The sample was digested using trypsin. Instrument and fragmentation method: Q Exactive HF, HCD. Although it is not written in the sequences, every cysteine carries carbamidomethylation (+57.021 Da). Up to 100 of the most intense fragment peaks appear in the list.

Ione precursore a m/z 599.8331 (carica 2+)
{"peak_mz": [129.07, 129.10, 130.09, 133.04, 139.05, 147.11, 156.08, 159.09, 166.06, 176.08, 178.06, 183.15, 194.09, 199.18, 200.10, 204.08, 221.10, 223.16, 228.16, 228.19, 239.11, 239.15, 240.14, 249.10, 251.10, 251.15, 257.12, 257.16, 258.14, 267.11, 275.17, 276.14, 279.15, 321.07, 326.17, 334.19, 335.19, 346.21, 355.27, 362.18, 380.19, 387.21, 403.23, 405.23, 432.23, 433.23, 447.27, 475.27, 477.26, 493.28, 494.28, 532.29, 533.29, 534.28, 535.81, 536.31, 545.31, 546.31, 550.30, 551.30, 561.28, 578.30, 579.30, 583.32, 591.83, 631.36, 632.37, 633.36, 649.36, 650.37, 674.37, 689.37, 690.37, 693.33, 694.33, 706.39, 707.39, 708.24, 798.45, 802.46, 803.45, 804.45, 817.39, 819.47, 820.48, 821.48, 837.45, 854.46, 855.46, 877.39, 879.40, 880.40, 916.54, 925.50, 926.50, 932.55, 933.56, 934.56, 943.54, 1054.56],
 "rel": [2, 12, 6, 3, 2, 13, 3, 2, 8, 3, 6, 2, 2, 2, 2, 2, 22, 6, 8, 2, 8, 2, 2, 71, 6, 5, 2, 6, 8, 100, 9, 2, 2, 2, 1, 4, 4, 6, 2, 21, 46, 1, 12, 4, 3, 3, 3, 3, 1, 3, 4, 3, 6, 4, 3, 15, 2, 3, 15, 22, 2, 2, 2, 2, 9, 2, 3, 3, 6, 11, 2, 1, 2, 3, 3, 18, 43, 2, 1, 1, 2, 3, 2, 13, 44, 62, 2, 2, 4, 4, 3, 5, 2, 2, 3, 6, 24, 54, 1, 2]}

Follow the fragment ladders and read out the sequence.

A precursor at m/z 599.8331 with charge 2+ means a neutral mass of 1197.652 Da.

Start at 19.018 (water plus a proton) and follow the y series from the C-terminus:
y1 147.11: +128.09 = K
y2 275.17: +128.06 = Q
y3 346.21: +71.04 = A
y4 403.23: +57.02 = G
y? 706.39: +303.16 = a gap, perhaps F + R
y? 819.47: +113.08 = L/I
Beyond the last y ion, up to the whole peptide (MH+): 379.19 = an unassigned stretch

The b-ion series, read from the N-terminus, with a start of 1.007 (one proton):
b2 267.11: +266.10 = a gap, perhaps E + H
b3 380.19: +113.08 = L/I
b4 493.28: +113.09 = L/I
b5 550.30: +57.02 = G
b6 649.36: +99.06 = V

The complement of y 403.23 lies 147.08 from b 649.36: F

Reading, N- to C-terminus: {266.10}LLGVFGAQK (unresolved stretches are given as masses). Mass does not tell L from I, so L stands for either.

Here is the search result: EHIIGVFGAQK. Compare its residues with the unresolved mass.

266.10: EH, 266.102 by calculation
The whole peptide comes to 1197.651 Da, against 1197.652 measured.

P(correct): 0.99
Fragment annotation: {"y1": 147.11, "y2": 275.17, "y3": 346.21, "y4": 403.23, "y7": 706.39, "y8": 819.47, "b2": 267.11, "b3": 380.19, "b4": 493.28, "b5": 550.30, "b6": 649.36, "y1-H2O": 129.10, "y1-NH3": 130.09, "y2-H2O": 257.16, "y2-NH3": 258.14, "b2-H2O": 249.10, "b3-H2O": 362.18, "b4-H2O": 475.27, "b5-H2O": 532.29, "a2": 239.11, "GA internal": 129.07, "AQ internal": 200.10, "HI-CO internal": 223.16, "HI internal": 251.15, "GAQ internal": 257.12, "FGA internal": 276.14}